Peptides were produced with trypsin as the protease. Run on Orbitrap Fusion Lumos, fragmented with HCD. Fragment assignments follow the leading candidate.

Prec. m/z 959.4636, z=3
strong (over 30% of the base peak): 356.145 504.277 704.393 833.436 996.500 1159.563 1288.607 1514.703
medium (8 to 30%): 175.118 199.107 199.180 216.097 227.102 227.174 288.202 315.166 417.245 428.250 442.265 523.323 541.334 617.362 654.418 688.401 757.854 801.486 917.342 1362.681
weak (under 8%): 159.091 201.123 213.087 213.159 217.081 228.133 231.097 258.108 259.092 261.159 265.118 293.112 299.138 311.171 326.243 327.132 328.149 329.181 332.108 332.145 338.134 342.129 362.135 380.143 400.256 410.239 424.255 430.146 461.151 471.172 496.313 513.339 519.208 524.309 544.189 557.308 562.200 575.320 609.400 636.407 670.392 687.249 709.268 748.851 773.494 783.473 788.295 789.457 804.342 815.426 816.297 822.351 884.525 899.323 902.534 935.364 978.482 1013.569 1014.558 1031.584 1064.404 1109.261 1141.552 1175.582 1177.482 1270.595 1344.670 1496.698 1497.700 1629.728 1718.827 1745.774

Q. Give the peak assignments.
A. y1 (175.118), y2 (288.202), y3 (417.245), y4 (504.277), y5 (617.362), y6 (704.393), y7 (833.436), y8 (996.500), y9 (1159.563), y10 (1288.607), y12 (1514.703), y12 2+ (757.854), y13 (1629.728), b2 (227.174), b4 (442.265), b5 (541.334), b6 (654.418), b7 (801.486), b8 (902.534), b9 (1031.584), b12 (1362.681), y7-H2O (815.426), y8-H2O (978.482), y9-H2O (1141.552), y10-H2O (1270.595), y12-H2O (1496.698), y12-H2O 2+ (748.851), b4-H2O (424.255), b5-H2O (523.323), b5-NH3 (524.309), b6-H2O (636.407), b7-H2O (783.473), b8-H2O (884.525), b9-H2O (1013.569), b9-NH3 (1014.558), b12-H2O (1344.670), a2 (199.180), a5 (513.339), a7 (773.494), int. PE-CO (199.107), int. LS (201.123), int. DP (213.087), int. VL (213.159), int. SQ (216.097), int. TD (217.081), int. PE (227.102), int. QV (228.133), int. TE (231.097), int. EE (259.092), int. LF (261.159), int. EY-CO (265.118), int. EY (293.112), int. YY-CO (299.138), int. LSQ-H2O (311.171), int. SQV (315.166), int. YY (327.132), int. LSQ (329.181), int. TDD (332.108), int. TET (332.145), int. PEE-H2O (338.134), int. DPE (342.129), int. PEE (356.145), int. YES-H2O (362.135), int. YES (380.143), int. LSQV (428.250), int. ETDD (461.151), int. DPEE (471.172), int. PEEY (519.208), y12-H2O M+1 (1497.700)

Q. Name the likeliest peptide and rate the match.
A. ILSQVLFTETDDPEEYYESLSELR [99%]

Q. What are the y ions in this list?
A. y1, y2, y3, y4, y5, y6, y7, y8, y9, y10, y12 and y13.

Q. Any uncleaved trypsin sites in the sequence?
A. Zero missed sites.

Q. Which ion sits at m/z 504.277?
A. mz=504.277; ion=y4; description=the last 4 residues (SELR), charge 1+

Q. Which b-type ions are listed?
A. b2, b4, b5, b6, b7, b8, b9 and b12.